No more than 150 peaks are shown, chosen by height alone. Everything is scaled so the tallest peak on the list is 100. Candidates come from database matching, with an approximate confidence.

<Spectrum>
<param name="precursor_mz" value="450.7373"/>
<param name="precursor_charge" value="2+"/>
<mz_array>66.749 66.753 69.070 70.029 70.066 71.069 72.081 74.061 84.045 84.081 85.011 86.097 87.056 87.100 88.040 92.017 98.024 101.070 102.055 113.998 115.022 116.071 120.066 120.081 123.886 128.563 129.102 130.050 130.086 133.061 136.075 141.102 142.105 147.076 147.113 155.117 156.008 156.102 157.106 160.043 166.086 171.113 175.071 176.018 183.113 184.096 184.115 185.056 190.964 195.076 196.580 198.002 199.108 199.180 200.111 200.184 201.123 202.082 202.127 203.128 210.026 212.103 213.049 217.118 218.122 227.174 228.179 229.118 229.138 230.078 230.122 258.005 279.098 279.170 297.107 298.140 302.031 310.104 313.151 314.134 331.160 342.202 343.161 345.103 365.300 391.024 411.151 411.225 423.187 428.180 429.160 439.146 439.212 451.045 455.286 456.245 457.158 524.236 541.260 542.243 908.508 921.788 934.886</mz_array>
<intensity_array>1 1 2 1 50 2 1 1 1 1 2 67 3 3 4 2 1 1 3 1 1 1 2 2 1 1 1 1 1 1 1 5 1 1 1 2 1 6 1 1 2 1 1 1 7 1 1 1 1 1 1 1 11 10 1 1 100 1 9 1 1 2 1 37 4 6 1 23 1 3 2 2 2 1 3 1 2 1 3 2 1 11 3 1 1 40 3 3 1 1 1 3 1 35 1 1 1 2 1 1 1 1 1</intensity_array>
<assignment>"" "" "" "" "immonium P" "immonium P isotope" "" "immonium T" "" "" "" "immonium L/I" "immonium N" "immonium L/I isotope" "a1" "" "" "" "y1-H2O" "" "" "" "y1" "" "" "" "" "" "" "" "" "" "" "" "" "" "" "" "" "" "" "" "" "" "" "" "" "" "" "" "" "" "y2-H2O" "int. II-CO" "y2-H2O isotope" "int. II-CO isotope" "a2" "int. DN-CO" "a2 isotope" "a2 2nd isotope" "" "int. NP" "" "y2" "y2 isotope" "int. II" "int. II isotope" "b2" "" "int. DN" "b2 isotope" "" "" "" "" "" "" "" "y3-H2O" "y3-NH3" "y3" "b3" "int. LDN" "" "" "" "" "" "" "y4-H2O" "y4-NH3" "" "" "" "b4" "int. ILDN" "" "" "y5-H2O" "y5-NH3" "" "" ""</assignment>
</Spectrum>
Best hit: DIILDNPT [probable, 85%]; else something unlisted [unlikely, 15%]
PTMs: none
Theoretical neutral mass: 899.4600 Da
Mass error: +0.0 ppm
Share of listed intensity explained: 71%
Cleavages seen: 6 of 7
Protein: Protein-glutamine gamma-glutamyltransferase E (TGM3, Q08188)
Protein positions: 589-596
Organism: Homo sapiens
Observed mass: 899.460 Da
Peptide ends: one end was not made by the enzyme

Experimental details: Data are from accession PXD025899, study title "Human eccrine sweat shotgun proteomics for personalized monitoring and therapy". The sample was sourced from Homo sapiens. Sample details: material: eccrine sweat; clinical group: healthy. Digestion protease: trypsin. The mass spectrometer used for acquisition was Q Exactive Plus. Where isotope peaks gave a fragment's charge, it was converted to its singly charged m/z.